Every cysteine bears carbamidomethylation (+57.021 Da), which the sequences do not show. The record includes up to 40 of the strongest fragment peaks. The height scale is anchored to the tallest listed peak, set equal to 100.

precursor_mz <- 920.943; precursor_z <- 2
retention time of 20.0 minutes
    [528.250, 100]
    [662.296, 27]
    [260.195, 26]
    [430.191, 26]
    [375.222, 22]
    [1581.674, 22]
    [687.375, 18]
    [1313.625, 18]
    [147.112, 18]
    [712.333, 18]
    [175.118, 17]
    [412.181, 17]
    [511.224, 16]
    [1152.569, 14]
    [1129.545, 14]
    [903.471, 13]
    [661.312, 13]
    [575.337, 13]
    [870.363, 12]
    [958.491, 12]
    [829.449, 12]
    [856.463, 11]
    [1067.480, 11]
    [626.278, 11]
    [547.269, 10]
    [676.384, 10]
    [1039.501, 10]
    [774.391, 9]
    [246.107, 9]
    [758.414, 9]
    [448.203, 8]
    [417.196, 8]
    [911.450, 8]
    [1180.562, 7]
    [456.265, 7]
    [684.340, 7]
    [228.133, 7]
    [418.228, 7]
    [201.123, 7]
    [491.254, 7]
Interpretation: RQQDPSPGSNLGGGDDLK
Confidence in the match: 90%
Chemical formula: C74H121N25O30
Share of listed intensity explained: 55%
Bond coverage: 8 of 17
Source protein: Isoform 2 of Core-binding factor subunit beta (CBFB, Q13951-2)
Taxon: Homo sapiens
Stretches of unproven order: R1-D4, P5-S6, P7-N10, G14-D15
Peaks accounted for: y(1) = 147.112, internal-NL = 228.133, y(2) = 260.195, y(3) = 375.222, b(4)-NH3 = 511.224, b(4) = 528.250, y(5) = 547.269, y(7) = 661.312, a(6) = 684.340, b(6) = 712.333, y(8) = 774.391, b(10) = 1067.480, y(12) = 1129.545, a(11) = 1152.569, b(11) = 1180.562, y(14) = 1313.625, b(16) = 1581.674

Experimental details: The sample derives from Homo sapiens. The sample: strain: HEK293T expressing RUNX1-Clu-Myc; genotype: overexpression of RUNX1-Clu-Myc; treatment: MG132 then Lanatoside C; dose: MG132 5 µM; time: MG132 1 h, then Lanatoside C 6 h. Digestion protease: trypsin. The mass spectrometer used was Orbitrap Fusion Lumos, with HCD as the fragmentation method.